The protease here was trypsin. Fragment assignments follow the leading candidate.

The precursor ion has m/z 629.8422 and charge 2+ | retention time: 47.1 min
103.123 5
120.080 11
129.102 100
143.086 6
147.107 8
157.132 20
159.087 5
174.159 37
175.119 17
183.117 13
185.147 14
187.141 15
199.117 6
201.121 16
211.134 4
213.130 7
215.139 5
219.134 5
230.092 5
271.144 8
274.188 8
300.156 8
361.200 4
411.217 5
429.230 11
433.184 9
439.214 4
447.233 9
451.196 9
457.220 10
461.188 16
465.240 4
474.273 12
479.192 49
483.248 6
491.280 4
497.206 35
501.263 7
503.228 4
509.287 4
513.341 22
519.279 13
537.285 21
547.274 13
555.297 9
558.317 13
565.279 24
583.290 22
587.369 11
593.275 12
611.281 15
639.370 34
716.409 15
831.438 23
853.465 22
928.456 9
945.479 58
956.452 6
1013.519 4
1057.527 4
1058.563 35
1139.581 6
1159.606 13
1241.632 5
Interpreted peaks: y1 175.119, b2 201.121, y2 361.200, b4-NH3 411.217, y3 474.273, y4 587.369, y5 716.409, y6 831.438, y7-NH3 928.456, y7 945.479, y8 1058.563, y9 1159.606
Best hit: VTINDEILWR (very high)
Molecular formula: C57H91N15O17
Theoretical neutral mass: 1257.6717 Da
Precursor error: -1.5 ppm
Matched intensity: 23%